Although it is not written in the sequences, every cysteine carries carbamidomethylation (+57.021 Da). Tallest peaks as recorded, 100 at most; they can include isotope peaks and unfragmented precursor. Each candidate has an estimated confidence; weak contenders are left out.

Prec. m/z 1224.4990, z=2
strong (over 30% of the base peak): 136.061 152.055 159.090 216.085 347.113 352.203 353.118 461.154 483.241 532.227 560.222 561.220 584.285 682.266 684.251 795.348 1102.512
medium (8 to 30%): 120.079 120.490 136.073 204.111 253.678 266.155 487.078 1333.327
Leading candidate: no confident match
Measured neutral mass: 2446.983 Da

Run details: In terms of species, the sample is from Homo sapiens. Instrument = Orbitrap Fusion.